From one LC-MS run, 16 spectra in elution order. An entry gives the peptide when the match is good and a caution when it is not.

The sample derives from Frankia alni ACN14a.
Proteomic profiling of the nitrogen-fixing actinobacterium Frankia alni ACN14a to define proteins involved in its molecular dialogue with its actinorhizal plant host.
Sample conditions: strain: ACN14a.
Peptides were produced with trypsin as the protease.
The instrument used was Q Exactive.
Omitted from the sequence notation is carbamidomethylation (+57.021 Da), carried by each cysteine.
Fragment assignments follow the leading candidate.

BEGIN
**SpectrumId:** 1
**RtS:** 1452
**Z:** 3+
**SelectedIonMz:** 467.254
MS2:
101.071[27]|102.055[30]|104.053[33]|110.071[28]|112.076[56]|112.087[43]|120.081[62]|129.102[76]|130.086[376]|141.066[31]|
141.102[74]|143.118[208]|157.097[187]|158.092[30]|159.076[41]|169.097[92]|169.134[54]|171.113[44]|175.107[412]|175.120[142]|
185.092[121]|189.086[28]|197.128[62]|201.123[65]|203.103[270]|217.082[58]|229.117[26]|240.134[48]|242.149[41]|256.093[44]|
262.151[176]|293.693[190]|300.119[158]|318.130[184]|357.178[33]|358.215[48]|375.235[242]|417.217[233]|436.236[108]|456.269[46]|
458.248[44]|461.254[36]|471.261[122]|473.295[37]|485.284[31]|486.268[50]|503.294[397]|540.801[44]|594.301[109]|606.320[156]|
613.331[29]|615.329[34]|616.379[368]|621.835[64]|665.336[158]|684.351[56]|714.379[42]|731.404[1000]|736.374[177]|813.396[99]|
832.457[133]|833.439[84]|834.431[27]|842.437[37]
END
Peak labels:
112.09 → immonium R-NH3
158.09 → y1-NH3
175.12 → y1
201.12 → b2
461.25 → precursor-H2O^3
540.80 → y12-H2O^2
613.33 → y7
Peptide: TVTVTLDGVGGPAGR (45%)
Observed mass: 1398.740 Da

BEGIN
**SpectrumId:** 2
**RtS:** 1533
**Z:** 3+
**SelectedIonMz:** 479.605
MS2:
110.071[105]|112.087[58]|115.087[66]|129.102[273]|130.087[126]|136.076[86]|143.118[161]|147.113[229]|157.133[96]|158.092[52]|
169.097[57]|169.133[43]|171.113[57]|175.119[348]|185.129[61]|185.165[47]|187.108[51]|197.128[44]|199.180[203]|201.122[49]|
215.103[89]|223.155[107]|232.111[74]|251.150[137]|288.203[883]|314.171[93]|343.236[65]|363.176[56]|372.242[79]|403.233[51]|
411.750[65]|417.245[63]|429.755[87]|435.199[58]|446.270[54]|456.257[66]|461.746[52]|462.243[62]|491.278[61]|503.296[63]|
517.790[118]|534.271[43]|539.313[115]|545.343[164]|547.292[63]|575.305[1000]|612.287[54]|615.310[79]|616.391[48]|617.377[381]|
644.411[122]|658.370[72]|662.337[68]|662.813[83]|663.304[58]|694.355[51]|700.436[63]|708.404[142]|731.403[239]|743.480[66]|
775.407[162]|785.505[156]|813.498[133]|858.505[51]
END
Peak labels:
112.09 → immonium R-NH3
143.12 → a2
158.09 → y1-NH3
171.11 → b2
175.12 → y1
288.20 → y2
403.23 → y3
411.75 → b7^2
456.26 → b4
491.28 → y8^2
517.79 → b9^2
575.31 → b10^2
615.31 → y5
694.36 → PLRPDD internal
Peptide: GIREPLRPDDIR (99%)
PTMs: none
Bond coverage: 6 of 11
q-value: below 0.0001
Taxon: Frankia alni
Observed mass: 1435.793 Da

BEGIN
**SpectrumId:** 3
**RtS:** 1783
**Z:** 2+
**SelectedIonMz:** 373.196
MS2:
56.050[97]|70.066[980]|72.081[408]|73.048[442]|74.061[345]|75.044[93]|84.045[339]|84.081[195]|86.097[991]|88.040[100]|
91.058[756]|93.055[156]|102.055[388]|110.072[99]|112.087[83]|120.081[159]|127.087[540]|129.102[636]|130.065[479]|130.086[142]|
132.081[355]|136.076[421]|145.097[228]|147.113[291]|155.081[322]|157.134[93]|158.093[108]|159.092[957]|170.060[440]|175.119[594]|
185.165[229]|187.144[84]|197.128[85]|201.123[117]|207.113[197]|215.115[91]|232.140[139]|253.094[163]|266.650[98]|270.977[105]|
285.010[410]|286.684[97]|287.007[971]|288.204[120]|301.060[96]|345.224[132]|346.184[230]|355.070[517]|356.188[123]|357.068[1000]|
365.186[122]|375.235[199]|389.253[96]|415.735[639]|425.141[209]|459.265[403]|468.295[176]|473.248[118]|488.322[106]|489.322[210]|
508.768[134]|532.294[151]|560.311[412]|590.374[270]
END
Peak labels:
86.10 → immonium L/I
88.04 → a1
112.09 → immonium R-NH3
158.09 → y1-NH3
175.12 → y1
215.12 → y2-NH3
232.14 → y2
345.22 → y3
Peptide: DGDLLGR (90%)
PTMs: none
Bond coverage: 3 of 6
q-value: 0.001
Taxon: Frankia alni
Observed mass: 744.377 Da

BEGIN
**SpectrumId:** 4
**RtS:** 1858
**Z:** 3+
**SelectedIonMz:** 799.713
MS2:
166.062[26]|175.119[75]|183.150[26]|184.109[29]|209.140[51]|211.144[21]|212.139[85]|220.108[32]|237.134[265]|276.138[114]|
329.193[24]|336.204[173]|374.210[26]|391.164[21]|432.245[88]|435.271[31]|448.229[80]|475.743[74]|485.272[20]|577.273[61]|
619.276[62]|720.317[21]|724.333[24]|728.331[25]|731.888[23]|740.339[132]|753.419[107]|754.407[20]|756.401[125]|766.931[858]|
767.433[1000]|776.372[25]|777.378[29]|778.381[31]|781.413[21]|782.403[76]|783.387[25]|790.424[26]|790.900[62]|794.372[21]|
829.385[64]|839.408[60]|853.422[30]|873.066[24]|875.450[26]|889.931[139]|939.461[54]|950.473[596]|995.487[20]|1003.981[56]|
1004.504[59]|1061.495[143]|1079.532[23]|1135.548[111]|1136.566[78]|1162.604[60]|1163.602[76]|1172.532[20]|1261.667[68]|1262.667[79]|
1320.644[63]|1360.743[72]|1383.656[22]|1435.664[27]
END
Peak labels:
175.12 → y1
212.14 → b2-CH4SO
276.14 → b2
374.21 → PLY internal
391.16 → b3
448.23 → y3
475.74 → y7^2
577.27 → y4
619.28 → b5
720.32 → b6
724.33 → b14^2
740.34 → y5
778.38 → precursor-CH4SO^3
829.39 → b16^2
839.41 → y15^2
853.42 → y6
889.93 → y16^2
939.46 → y17^2
950.47 → y7
1003.98 → y18^2
1061.50 → y19^2
1135.55 → y9
1320.64 → y11
1383.66 → b14-CH4SO
1435.66 → y12
Peptide: M[Oxidation]KDEVTGGKDGQGQPLYEWSR (99%)
PTMs: oxidation on M1
Bond coverage: 14 of 20
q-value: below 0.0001
Taxon: Frankia alni
Observed mass: 2396.117 Da
Likely co-fragmented peptide: VHVVSSLVSGEAPSTK, 2+, precursor 798.93. Ions: b2 237.13, b3 336.20, y4 432.25, b4 435.27, y9 875.45, y13 1261.67, b13 1262.67

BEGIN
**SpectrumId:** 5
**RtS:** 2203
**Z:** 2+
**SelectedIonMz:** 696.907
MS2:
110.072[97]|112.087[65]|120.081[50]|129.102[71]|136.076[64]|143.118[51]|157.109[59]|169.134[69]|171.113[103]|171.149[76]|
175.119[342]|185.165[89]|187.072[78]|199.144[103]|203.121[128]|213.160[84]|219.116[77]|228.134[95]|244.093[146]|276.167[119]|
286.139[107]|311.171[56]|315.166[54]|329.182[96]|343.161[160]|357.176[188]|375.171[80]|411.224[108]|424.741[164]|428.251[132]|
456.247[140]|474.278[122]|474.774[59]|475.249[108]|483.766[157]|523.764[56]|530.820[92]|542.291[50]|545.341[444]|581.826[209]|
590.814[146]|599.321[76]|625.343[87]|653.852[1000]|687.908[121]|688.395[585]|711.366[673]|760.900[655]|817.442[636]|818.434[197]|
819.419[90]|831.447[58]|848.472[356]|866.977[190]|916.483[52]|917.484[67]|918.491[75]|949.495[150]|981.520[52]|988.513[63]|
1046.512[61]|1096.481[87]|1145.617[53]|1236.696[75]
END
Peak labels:
110.07 → immonium H
112.09 → immonium R-NH3
157.11 → y1-H2O
175.12 → y1
424.74 → b7^2
474.28 → b8^2
530.82 → b9^2
545.34 → y5
687.91 → precursor-H2O^2
688.40 → precursor-NH3^2
831.45 → b7-NH3
848.47 → b7
1236.70 → y11
Peptide: RVNILHDVLASR (90%)
PTMs: none
Bond coverage: 5 of 11
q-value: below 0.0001
Taxon: Frankia alni
Observed mass: 1391.799 Da

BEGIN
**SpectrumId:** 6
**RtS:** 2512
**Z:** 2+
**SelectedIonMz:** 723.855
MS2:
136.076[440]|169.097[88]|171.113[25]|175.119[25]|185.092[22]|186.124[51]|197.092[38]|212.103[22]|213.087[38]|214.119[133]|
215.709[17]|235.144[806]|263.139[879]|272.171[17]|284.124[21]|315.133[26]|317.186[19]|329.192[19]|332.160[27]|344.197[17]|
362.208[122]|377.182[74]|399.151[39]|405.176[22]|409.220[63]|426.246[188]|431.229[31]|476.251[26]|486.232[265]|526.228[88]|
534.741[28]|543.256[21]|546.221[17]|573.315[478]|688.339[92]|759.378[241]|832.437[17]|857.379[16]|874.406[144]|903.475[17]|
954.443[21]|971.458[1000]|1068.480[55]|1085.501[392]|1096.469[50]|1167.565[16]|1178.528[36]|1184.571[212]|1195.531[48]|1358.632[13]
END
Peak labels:
136.08 → immonium Y
175.12 → y1
185.09 → PD-CO internal
186.12 → VN-CO internal
212.10 → NP internal
213.09 → PD internal
214.12 → VN internal
235.14 → a2
263.14 → b2
272.17 → y2
284.12 → PDA internal
329.19 → y3
344.20 → b3-H2O
362.21 → b3
377.18 → YVN internal
399.15 → PDAD internal
409.22 → y4-NH3
426.25 → y4
476.25 → b4
486.23 → y9^2
534.74 → y10-NH3^2
543.26 → y10^2
546.22 → PDADF internal
573.32 → y5
971.46 → y9
1068.48 → y10-NH3
1085.50 → y10
1184.57 → y11
Peptide: VYVNPDADFPGPR (99%)
PTMs: none
Bond coverage: 8 of 12
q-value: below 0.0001
Taxon: Frankia alni
Observed mass: 1445.695 Da

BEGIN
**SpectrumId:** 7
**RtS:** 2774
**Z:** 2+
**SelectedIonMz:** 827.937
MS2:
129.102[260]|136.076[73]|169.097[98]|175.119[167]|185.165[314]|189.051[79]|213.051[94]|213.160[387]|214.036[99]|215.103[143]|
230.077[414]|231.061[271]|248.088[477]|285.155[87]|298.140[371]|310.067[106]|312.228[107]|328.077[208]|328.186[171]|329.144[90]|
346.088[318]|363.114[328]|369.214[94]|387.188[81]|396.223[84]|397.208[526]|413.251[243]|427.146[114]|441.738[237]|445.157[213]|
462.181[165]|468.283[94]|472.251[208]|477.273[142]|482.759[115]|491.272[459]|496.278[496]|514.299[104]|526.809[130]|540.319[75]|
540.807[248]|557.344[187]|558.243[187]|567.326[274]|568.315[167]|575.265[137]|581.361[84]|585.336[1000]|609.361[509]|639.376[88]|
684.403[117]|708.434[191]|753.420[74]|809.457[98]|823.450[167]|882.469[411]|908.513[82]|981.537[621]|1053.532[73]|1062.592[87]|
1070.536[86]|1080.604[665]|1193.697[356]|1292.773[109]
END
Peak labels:
169.10 → PA internal
185.17 → VL-CO internal
213.16 → VL internal
215.10 → VD internal
230.08 → y2-H2O
231.06 → y2-NH3
248.09 → y2
285.16 → GNI internal
298.14 → PAE internal
312.23 → VVL internal
328.19 → EVV internal
329.14 → VDN internal
346.09 → y3-NH3
363.11 → y3
396.22 → NIPA internal
397.21 → PAEV internal
413.25 → KGNI internal
441.74 → b9^2
445.16 → y4-NH3
462.18 → y4
472.25 → b5
482.76 → b10-NH3^2
491.27 → b10^2
496.28 → PAEVV internal
540.81 → b11^2
557.34 → a6
558.24 → y5-NH3
567.33 → b6-H2O
568.32 → b6-NH3
575.27 → y5
585.34 → b6
609.36 → PAEVVL internal
753.42 → b8
882.47 → b9
981.54 → b10
1062.59 → b11-H2O
1070.54 → y10
1080.60 → b11
1193.70 → b12
Peptide: ATKGNIPAEVVLVDND (99%)
PTMs: none
Bond coverage: 9 of 15
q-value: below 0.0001
Taxon: Frankia alni
Observed mass: 1653.859 Da

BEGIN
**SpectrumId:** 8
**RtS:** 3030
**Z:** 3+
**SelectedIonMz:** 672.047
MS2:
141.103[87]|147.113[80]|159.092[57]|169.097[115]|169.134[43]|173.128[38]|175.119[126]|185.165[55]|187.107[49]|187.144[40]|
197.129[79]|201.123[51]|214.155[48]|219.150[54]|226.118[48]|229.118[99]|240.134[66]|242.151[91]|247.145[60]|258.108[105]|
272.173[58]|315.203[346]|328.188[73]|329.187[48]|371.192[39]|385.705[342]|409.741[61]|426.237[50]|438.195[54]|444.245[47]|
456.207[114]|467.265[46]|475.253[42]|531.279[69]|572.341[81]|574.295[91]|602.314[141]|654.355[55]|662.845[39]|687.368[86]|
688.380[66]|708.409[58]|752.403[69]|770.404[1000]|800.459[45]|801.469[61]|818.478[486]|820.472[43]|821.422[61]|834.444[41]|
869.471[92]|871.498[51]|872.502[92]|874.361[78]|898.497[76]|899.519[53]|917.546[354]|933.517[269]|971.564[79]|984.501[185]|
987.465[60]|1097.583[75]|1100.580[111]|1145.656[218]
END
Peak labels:
141.10 → PA-CO internal
147.11 → y1
169.10 → PA internal
169.13 → VP-CO internal
197.13 → VP internal
201.12 → y2-NH3
219.15 → VF-CO internal
229.12 → ID internal
240.13 → PAA internal
242.15 → b5-H2O^2
247.15 → VF internal
315.20 → y3
328.19 → VID internal
385.71 → y8^2
409.74 → b8^2
426.24 → y4-H2O
444.25 → y4
456.21 → PAASE internal
475.25 → FVID internal
531.28 → y5
572.34 → b6
602.31 → y6
770.40 → y8
800.46 → b8-H2O
818.48 → b8
869.47 → y9
917.55 → b9
984.50 → y10
1097.58 → y11
1145.66 → b11
Peptide: KLTSAAVFVIDVPAASEPAK (99%)
PTMs: none
Bond coverage: 11 of 19
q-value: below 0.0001
Taxon: Frankia alni
Observed mass: 2013.119 Da

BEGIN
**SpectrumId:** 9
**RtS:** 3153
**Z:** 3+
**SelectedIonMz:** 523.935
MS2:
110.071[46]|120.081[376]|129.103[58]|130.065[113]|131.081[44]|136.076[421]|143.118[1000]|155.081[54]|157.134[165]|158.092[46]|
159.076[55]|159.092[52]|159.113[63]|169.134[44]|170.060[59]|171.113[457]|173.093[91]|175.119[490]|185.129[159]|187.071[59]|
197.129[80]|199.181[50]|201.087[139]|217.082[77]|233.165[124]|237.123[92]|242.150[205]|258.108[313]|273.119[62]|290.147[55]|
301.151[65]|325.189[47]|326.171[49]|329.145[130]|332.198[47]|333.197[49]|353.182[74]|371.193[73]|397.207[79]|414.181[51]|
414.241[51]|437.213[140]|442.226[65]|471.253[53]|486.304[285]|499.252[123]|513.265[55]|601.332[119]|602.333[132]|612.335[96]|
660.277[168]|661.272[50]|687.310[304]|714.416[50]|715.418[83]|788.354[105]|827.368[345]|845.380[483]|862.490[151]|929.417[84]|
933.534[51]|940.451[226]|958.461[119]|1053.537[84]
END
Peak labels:
120.08 → immonium F
131.08 → GT-CO internal
136.08 → immonium Y
143.12 → a2
157.13 → AL-CO internal
158.09 → y1-NH3
159.08 → GT internal
171.11 → b2
173.09 → AE-CO internal
175.12 → y1
185.13 → AL internal
187.07 → EG internal
201.09 → AE internal
242.15 → b3
258.11 → AEG internal
273.12 → y2-NH3
290.15 → y2
329.15 → AEGA internal
353.18 → b4-H2O
371.19 → b4
437.21 → y3
471.25 → a6
499.25 → b6
612.34 → b7
687.31 → y5
788.35 → y6
827.37 → y7-H2O
845.38 → y7
940.45 → y8-H2O
958.46 → y8
1053.54 → y9-H2O
Peptide: AVAEGALLGTYSFDR (99%)
PTMs: none
Bond coverage: 11 of 14
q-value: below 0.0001
Taxon: Frankia alni
Observed mass: 1568.783 Da

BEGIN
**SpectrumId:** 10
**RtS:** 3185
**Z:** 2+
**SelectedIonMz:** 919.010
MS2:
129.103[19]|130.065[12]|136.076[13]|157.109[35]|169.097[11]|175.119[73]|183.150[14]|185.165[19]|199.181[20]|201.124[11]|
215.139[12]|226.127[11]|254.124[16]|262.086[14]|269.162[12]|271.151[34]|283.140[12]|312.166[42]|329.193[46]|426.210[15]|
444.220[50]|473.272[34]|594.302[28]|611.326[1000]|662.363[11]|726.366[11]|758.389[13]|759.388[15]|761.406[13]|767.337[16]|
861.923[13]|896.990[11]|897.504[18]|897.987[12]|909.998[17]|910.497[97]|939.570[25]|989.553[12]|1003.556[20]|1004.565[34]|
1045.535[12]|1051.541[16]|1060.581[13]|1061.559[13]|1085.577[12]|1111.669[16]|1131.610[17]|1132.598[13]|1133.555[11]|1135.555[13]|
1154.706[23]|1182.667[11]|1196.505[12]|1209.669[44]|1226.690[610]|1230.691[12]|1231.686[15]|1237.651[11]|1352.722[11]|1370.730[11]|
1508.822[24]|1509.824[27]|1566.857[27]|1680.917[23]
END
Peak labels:
157.11 → y1-H2O
169.10 → PA internal
175.12 → y1
215.14 → TL internal
254.12 → b2-NH3
271.15 → b2
283.14 → PAN internal
312.17 → y3-NH3
329.19 → y3
426.21 → y4-NH3
594.30 → y6-NH3
611.33 → y6
910.00 → precursor-H2O^2
910.50 → precursor-NH3^2
1085.58 → y10
1111.67 → b10
1209.67 → b11-NH3
1226.69 → b11
1352.72 → y13-H2O
1370.73 → y13
1508.82 → b14
1509.82 → b14 13C
1566.86 → y15
1680.92 → y16
Peptide: RNPVATLFLVDPANPGR (99%)
PTMs: none
Bond coverage: 8 of 16
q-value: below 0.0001
Taxon: Frankia alni
Observed mass: 1836.005 Da

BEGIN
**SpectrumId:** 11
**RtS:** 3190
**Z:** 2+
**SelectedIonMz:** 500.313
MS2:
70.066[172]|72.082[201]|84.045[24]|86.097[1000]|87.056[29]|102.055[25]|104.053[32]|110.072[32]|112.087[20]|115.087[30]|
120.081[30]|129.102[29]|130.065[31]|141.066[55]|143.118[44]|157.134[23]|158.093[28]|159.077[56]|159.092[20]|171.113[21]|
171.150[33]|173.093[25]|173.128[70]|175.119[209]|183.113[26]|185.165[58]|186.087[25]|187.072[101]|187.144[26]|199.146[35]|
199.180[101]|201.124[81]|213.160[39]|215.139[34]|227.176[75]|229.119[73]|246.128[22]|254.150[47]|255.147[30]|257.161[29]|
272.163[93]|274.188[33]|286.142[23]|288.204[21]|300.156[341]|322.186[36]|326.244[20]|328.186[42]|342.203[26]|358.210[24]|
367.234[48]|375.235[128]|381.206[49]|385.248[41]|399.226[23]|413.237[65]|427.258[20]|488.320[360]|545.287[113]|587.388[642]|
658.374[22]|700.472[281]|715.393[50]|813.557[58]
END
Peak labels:
72.08 → immonium V
86.10 → immonium L/I
112.09 → immonium R-NH3
158.09 → y1-NH3
159.08 → a2
173.13 → TV-CO internal
175.12 → y1
183.11 → TV-H2O internal
185.17 → LV-CO internal
187.07 → b2
187.14 → LT-CO internal
199.18 → LL-CO internal
201.12 → TV internal
213.16 → LV internal
215.14 → LT internal
227.18 → LL internal
229.12 → DL internal
257.16 → y2-NH3
272.16 → a3
274.19 → y2
300.16 → b3
326.24 → LLV internal
342.20 → DLL internal
358.21 → y3-NH3
375.24 → y3
385.25 → a4
413.24 → b4
488.32 → y4
587.39 → y5
700.47 → y6
813.56 → y7
Peptide: ADLLVLTVR (99%)
PTMs: none
Bond coverage: 7 of 8
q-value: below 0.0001
Taxon: Frankia alni
Observed mass: 998.611 Da

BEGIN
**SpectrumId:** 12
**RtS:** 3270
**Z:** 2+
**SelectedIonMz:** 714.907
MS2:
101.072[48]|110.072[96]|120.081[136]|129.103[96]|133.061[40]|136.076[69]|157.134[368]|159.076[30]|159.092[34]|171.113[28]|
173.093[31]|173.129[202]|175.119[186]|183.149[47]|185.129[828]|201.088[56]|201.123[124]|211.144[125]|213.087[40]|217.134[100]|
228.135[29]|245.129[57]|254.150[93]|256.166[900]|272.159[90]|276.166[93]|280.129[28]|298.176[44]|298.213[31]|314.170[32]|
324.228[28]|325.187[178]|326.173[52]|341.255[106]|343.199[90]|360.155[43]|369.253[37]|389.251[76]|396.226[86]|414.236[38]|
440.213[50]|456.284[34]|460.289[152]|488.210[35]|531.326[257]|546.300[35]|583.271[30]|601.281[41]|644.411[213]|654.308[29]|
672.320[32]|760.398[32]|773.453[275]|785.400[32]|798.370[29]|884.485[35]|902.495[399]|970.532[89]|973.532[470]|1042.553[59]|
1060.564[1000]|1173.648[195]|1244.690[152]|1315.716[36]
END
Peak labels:
157.13 → a2
159.08 → SA internal
173.09 → AE-CO internal
173.13 → LS-CO internal
175.12 → y1
185.13 → b2
201.09 → AE internal
201.12 → LS internal
254.15 → ALS-H2O internal
256.17 → b3
272.16 → ALS internal
276.17 → y2
314.17 → EIA internal
341.26 → a4
343.20 → AALS internal
369.25 → b4
389.25 → y3
456.28 → b5
460.29 → y4
531.33 → y5
644.41 → y6
773.45 → y7
785.40 → b8
884.49 → y8-H2O
902.50 → y8
973.53 → y9
1042.55 → y10-H2O
1060.56 → y10
1173.65 → y11
1244.69 → y12
1315.72 → y13
Peptide: LAALSAEEIAALTR (99%)
PTMs: none
Bond coverage: 13 of 13
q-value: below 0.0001
Taxon: Frankia alni
Observed mass: 1427.799 Da

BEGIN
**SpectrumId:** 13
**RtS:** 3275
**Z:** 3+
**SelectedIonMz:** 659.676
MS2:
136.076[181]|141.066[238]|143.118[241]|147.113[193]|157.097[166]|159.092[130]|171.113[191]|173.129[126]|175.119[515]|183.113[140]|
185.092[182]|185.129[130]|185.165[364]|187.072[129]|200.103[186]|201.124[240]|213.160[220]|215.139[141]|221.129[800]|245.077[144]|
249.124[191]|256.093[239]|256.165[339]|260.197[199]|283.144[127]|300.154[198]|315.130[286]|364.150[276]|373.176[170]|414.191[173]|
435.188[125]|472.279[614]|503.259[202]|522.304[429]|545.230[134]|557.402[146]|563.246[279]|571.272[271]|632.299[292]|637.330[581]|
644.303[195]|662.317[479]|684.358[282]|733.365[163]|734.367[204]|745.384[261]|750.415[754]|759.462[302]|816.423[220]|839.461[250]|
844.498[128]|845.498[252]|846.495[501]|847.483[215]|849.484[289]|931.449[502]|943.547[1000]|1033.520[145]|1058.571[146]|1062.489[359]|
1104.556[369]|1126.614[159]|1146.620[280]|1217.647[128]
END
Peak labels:
147.11 → y1
221.13 → a2
249.12 → b2
256.17 → VVG internal
260.20 → y2
300.15 → DLA internal
315.13 → DAQ internal
364.15 → b3
435.19 → b4
472.28 → y9^2
545.23 → b5-H2O
557.40 → y5
563.25 → b5
571.27 → PSSDLA internal
644.30 → b6-H2O
662.32 → b6
759.46 → y7
846.50 → y8
943.55 → y9
1058.57 → y10
Peptide: TFDAQVVGTDPSSDLAIIK (99%)
PTMs: none
Bond coverage: 12 of 18
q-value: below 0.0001
Taxon: Frankia alni
Observed mass: 1976.006 Da

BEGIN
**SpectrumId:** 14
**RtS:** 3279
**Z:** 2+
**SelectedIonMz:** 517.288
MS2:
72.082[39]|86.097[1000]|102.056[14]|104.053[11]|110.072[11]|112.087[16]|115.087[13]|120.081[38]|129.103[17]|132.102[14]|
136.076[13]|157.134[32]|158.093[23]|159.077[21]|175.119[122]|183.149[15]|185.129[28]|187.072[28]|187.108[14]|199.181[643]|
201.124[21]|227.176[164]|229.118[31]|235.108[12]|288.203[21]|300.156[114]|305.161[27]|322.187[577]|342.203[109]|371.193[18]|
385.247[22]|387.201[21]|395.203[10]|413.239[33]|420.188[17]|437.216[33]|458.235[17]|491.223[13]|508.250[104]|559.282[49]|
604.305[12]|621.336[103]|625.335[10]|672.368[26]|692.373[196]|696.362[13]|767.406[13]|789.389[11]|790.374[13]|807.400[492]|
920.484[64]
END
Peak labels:
86.10 → immonium L/I
112.09 → immonium R-NH3
120.08 → immonium F
157.13 → AL-CO internal
158.09 → y1-NH3
159.08 → DA-CO internal
175.12 → y1
185.13 → AL internal
187.07 → DA internal
199.18 → a2
201.12 → LD-CO internal
227.18 → b2
229.12 → LD internal
300.16 → LDA internal
305.16 → y2-NH3
322.19 → y2
342.20 → b3
371.19 → DALA internal
385.25 → a4
413.24 → b4
420.19 → y3-NH3
437.22 → y3
491.22 → y4-NH3
508.25 → y4
604.31 → y5-NH3
621.34 → y5
692.37 → y6
789.39 → y7-H2O
790.37 → y7-NH3
807.40 → y7
920.48 → y8
Peptide: LLDALADFR (99%)
PTMs: none
Bond coverage: 8 of 8
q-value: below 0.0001
Taxon: Frankia alni
Observed mass: 1032.561 Da
Likely co-fragmented peptide: TPAGGAGLAALLTAPDR, 3+, precursor 517.95. Ions: y3 387.20, y4 458.24, y5 559.28, b8 625.34, y6 672.37, b10 767.41

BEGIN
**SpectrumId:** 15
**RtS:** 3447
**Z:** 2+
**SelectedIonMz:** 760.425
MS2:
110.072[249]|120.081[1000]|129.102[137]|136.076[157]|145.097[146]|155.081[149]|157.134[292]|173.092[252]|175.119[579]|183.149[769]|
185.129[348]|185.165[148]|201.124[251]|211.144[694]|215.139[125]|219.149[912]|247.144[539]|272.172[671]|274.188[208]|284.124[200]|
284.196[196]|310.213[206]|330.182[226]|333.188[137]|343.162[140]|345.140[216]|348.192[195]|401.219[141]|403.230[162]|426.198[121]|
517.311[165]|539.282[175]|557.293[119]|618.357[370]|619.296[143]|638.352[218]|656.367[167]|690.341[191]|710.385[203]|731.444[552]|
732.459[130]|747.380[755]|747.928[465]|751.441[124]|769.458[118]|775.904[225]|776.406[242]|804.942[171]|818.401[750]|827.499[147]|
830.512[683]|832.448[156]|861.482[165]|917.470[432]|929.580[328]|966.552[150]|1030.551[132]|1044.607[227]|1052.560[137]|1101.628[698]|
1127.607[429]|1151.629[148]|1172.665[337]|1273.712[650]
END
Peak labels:
120.08 → immonium F
145.10 → TA-CO internal
155.08 → TA-H2O internal
157.13 → AL-CO internal
173.09 → TA internal
175.12 → y1
185.13 → AL internal
201.12 → VT internal
215.14 → LT internal
219.15 → a2
247.14 → b2
330.18 → b3-H2O
333.19 → y3
343.16 → AGDV internal
345.14 → TAGD internal
348.19 → b3
401.22 → b4-H2O
517.31 → y5
618.36 → y6
690.34 → b7
731.44 → y7
830.51 → y8
929.58 → y9
1044.61 → y10
1101.63 → y11
1172.67 → y12
1273.71 → y13
Peptide: FVTAGDVVLTALGTR (99%)
PTMs: none
Bond coverage: 11 of 14
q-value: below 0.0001
Taxon: Frankia alni
Observed mass: 1518.835 Da

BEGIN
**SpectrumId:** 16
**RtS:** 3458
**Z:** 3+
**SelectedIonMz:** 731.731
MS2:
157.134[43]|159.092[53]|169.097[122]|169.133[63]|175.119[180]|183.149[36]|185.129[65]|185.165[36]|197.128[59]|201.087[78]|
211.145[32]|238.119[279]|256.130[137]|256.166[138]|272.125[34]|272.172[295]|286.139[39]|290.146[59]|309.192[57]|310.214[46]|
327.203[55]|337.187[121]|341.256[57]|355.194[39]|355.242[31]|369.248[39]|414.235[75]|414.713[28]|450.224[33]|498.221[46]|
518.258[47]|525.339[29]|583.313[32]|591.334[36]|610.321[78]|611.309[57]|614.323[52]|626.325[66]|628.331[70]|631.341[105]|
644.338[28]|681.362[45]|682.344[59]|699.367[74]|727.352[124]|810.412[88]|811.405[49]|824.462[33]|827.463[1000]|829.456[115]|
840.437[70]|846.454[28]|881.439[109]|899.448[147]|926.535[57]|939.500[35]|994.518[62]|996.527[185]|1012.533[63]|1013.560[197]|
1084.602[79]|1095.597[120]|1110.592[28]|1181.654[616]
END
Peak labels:
157.13 → IA-CO internal
169.10 → PA internal
169.13 → VP-CO internal
175.12 → y1
183.15 → LP-CO internal
185.13 → IA internal
197.13 → VP internal
201.09 → AE internal
211.15 → LP internal
238.12 → PAS-H2O internal
256.13 → PAS internal
272.13 → AEA internal
286.14 → VEG internal
290.15 → y2
310.21 → PVL internal
414.24 → y7^2
498.22 → b5-NH3
518.26 → y4
591.33 → y11^2
610.32 → b6-H2O
611.31 → b6-NH3
628.33 → b6
631.34 → y5
681.36 → b7-H2O
682.34 → b7-NH3
699.37 → b7
827.46 → y7
881.44 → b9-H2O
899.45 → b9
926.54 → y8
994.52 → b10-H2O
1012.53 → b10
1013.56 → y9
1084.60 → y10
1181.65 → y11
Peptide: QTVEGIAEALPASVPVLVEDR (99%)
PTMs: none
Bond coverage: 12 of 20
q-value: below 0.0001
Taxon: Frankia alni
Observed mass: 2192.171 Da